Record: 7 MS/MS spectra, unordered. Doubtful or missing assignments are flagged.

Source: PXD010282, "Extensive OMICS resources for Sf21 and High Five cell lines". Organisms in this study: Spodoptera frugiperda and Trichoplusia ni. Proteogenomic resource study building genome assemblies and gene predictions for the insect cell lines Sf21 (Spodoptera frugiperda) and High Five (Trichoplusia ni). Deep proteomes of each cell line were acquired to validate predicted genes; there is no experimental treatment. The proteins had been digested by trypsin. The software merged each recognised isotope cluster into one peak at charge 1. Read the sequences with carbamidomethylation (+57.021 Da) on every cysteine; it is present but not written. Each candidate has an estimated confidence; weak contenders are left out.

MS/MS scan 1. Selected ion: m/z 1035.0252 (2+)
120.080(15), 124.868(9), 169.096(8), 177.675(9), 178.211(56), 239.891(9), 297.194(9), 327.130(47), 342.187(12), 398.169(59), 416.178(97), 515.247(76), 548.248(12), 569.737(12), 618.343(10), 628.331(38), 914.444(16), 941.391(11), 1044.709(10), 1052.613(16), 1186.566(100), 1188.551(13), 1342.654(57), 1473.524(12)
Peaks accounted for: 327.130 b(3)-H2O, 398.169 b(4)-H2O, 416.178 b(4), 515.247 b(5), 628.331 b(6), 1186.566 y(10), 1342.654 y(12)
First choice: [Carbamyl]-AETAVLVGVPYEASTEYVK (prob. 40%)

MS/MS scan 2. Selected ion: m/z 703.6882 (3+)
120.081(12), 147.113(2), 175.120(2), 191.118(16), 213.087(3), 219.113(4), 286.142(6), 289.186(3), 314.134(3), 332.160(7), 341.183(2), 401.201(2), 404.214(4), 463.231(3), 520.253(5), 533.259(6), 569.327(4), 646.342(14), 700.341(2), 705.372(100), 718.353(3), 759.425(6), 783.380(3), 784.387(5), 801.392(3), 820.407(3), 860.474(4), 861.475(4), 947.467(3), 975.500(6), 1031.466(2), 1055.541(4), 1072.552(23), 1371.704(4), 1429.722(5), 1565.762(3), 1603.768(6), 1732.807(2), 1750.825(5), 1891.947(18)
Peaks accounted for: 120.081 imm. F, 147.113 y(1), 191.118 a(2), 219.113 b(2), 289.186 y(3), 314.134 internal-TPD, 404.214 y(4), 463.231 internal-PIN[Deamidated]H, 520.253 internal-PIN[Deamidated]HG, 533.259 y(5), 646.342 y(6), 759.425 y(7), 860.474 y(8), 975.500 y(9), 1072.552 y(10), 1371.704 y(13)
First choice: AFPIN[Deamidated]HGPTTPDTLLEDAAK (prob. 90%)
Error: +0.1 ppm; Share of listed intensity explained: 37%; Source protein: Ubiquitin carboxyl-terminal hydrolase (LOC113497019, A0A7E5VV85); Position in protein: 187-206; Order not shown by the fragments: A1-F2, P3-G7, P8-T10

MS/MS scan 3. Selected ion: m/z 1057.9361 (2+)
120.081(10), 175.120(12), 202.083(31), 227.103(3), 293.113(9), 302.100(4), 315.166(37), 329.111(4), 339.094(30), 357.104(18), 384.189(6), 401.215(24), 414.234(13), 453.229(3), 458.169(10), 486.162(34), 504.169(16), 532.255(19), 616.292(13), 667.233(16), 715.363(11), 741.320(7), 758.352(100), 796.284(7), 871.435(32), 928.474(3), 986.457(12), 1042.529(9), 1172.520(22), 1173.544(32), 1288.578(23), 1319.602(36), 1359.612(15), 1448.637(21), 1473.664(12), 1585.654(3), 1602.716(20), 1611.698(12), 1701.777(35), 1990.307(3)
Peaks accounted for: 120.081 imm. F, 175.120 y(1), 227.103 internal-PE, 293.113 internal-YE, 302.100 internal-GED, 329.111 a(4), 339.094 b(4)-H2O, 357.104 b(4), 384.189 y(3)-NH3, 401.215 y(3), 486.162 b(5)-H2O, 504.169 b(5), 532.255 y(4), 667.233 b(6), 741.320 y(6)-NH3, 758.352 y(6), 796.284 b(7), 871.435 y(7), 986.457 y(8), 1172.520 y(10), 1319.602 y(11), 1448.637 y(12), 1611.698 y(13)
First choice: D[Dehydrated]DGSFYEFGEDIPEMPER (prob. 35%); DD[Dehydrated]GSFYEFGEDIPEMPER (prob. 35%); DDGS[Dehydrated]FYEFGEDIPEMPER (prob. 20%)
The site of the modification is ambiguous.
Source protein: Asparagine--tRNA ligase, cytoplasmic (LOC113503013, A0A7E5WIQ6); Position in protein: 414-431

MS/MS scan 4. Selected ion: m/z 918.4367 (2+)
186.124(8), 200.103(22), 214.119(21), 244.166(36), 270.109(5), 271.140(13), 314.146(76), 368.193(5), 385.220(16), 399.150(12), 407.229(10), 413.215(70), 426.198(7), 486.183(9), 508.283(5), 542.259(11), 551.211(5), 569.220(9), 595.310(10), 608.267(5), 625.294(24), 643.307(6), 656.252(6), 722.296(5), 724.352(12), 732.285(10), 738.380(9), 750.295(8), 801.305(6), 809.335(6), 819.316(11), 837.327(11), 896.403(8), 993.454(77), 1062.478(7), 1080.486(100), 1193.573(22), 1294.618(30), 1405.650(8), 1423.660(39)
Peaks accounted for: 186.124 internal-VN-CO, 200.103 b(2), 214.119 internal-VN, 244.166 y(2), 270.109 internal-PGD, 314.146 b(3), 385.220 a(4), 399.150 internal-PGDE, 407.229 y(3), 413.215 b(4), 486.183 internal-PGDES, 542.259 b(5), 595.310 y(5), 625.294 b(6)-H2O, 643.307 b(6), 724.352 y(6), 738.380 b(7)-H2O, 896.403 y(8), 993.454 y(9), 1062.478 y(10)-H2O, 1080.486 y(10), 1193.573 y(11), 1294.618 y(12), 1405.650 y(13)-H2O, 1423.660 y(13)
First choice: [Carbamyl]-GVNVETISPGDESTYPK (prob. 90%)
Error: +0.2 ppm; Share of listed intensity explained: 85%; Order not shown by the fragments: G1-V2, G10-D11, S13-T14, P16-K17

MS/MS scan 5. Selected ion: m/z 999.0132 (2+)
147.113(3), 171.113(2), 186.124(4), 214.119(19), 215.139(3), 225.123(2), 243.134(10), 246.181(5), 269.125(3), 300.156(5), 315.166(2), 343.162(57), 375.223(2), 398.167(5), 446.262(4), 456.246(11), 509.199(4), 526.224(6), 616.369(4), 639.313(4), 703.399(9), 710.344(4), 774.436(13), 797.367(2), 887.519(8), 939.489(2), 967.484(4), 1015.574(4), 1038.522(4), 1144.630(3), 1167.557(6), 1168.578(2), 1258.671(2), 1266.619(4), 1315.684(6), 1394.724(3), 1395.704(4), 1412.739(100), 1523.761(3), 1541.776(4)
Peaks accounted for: 147.113 y(1), 171.113 internal-GL, 186.124 a(2), 214.119 b(2), 215.139 internal-LE-CO, 225.123 internal-LE-H2O, 243.134 internal-LE, 246.181 y(2), 269.125 internal-PGN, 300.156 internal-AEV, 315.166 a(3), 343.162 b(3), 375.223 y(3), 398.167 internal-EPGN, 446.262 y(4), 456.246 b(4), 526.224 internal-PGNEQ, 616.369 y(6), 639.313 internal-PGNEQL, 703.399 y(7), 774.436 y(8), 887.519 y(9), 1015.574 y(10), 1144.630 y(11), 1258.671 y(12), 1315.684 y(13), 1394.724 y(14)-H2O, 1395.704 y(14)-NH3, 1412.739 y(14), 1523.761 y(15)-H2O, 1541.776 y(15)
First choice: [Carbamyl]-GLELEPGNEQLASGLAEVK (prob. 90%)
Error: +0.3 ppm; Share of listed intensity explained: 91%; Source protein: Stress-induced-phosphoprotein 1 (LOC113497453, A0A7E5VWU5); Position in protein: 98-116; Order not shown by the fragments: G1-L2, G14-L15

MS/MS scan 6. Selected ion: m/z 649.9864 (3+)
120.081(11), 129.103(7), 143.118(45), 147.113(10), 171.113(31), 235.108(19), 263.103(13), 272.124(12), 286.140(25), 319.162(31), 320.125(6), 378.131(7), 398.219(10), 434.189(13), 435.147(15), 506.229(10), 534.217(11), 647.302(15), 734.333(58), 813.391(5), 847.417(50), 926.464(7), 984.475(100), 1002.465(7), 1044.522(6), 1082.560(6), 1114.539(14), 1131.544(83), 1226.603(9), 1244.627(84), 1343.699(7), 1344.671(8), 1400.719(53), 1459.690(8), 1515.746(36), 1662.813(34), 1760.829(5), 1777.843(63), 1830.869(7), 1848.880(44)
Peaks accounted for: 120.081 imm. F, 129.103 y(1)-H2O, 143.118 a(2), 147.113 y(1), 171.113 b(2), 235.108 internal-DF-CO, 263.103 internal-DF, 272.124 internal-DGV, 286.140 b(3), 319.162 y(3), 320.125 internal-FDG, 378.131 internal-DFD, 398.219 internal-LFH, 434.189 y(4), 647.302 y(6), 734.333 y(7), 847.417 y(8), 984.475 y(9), 1131.544 y(10), 1244.627 y(11), 1343.699 y(12), 1400.719 y(13), 1515.746 y(14), 1662.813 y(15), 1760.829 y(16)-NH3, 1777.843 y(16), 1830.869 y(17)-H2O, 1848.880 y(17)
First choice: VADFDGVLFHISNVN[Deamidated]GDK (prob. 99%)
Error: -0.0 ppm; Share of listed intensity explained: 89%; Order not shown by the fragments: N13-V14, G16-D17

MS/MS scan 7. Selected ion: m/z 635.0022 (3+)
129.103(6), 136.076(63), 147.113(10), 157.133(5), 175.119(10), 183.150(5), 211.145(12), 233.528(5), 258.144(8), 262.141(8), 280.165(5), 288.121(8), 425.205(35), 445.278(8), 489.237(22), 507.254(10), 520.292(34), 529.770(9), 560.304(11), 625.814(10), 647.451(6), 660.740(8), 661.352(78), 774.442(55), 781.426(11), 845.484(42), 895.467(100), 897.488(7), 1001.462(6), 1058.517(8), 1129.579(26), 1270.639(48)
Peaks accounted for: 129.103 y(1)-H2O, 136.076 imm. Y, 147.113 y(1), 258.144 y(2)-NH3, 288.121 internal-TDA, 445.278 y(4), 529.770 b(9)^2+, 560.304 y(5), 661.352 y(6), 774.442 y(7), 781.426 b(7), 845.484 y(8), 895.467 b(8), 1058.517 b(9), 1129.579 b(10)
First choice: LLRPGN[Deamidated]ENYAITDAVQK (prob. 75%); LLRPGNEN[Deamidated]YAITDAVQK (prob. 10%)
The site of the modification is ambiguous.
Source protein: Proliferation-associated protein 2G4 (LOC113500761, A0A7E5W9Y2); Position in protein: 152-168